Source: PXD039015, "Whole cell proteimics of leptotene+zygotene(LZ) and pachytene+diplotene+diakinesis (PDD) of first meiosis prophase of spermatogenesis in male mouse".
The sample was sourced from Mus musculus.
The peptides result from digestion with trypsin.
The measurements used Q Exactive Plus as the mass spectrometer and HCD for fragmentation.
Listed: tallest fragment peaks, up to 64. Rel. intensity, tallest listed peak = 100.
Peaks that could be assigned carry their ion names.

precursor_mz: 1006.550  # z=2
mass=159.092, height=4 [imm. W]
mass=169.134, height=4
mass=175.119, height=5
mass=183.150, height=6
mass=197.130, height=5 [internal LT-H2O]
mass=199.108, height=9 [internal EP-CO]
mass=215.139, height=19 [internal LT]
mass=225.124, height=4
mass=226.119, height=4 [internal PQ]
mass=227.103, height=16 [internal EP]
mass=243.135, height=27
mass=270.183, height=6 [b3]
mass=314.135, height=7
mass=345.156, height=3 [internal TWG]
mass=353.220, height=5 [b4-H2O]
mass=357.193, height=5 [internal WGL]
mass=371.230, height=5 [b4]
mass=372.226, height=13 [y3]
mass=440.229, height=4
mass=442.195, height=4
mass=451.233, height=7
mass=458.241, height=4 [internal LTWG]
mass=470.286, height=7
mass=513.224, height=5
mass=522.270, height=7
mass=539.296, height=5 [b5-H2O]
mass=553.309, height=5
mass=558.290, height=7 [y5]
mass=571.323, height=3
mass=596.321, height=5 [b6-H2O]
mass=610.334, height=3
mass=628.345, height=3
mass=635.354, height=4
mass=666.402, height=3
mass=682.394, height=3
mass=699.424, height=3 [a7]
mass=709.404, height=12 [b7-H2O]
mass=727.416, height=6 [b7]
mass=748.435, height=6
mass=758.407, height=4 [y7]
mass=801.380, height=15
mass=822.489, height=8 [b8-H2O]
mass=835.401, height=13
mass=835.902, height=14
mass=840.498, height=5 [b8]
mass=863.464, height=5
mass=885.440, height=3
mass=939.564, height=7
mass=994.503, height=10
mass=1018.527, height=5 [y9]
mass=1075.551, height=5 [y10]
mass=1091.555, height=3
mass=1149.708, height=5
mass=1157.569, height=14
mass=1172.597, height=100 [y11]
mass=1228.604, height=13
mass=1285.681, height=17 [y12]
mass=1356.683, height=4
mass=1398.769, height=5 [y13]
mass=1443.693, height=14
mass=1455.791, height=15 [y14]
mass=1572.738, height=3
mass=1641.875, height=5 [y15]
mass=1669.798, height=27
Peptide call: GVLTWGLLPGPYSLGEPQK
Probability correct: 0.99
Share of listed intensity explained: 53% | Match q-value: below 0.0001 | Precursor neutral mass: 2011.085 Da | Residues the ladder does not order: G1-L3, P11-Y12, S13-L14, G15-E16, P17-K19
Another precursor seems to contribute: ELVPESQAYMDLLAFER, charge 2, m/z 1006.00; its peaks: 175.119 is y1; 243.135 is b2; 451.233 is y3; 522.270 is y4; 635.354 is y5; 748.435 is y6; 863.464 is y7; 994.503 is y8; 1157.569 is y9; 1228.604 is y10; 1443.693 is y12; 1572.738 is y13; 1669.798 is y14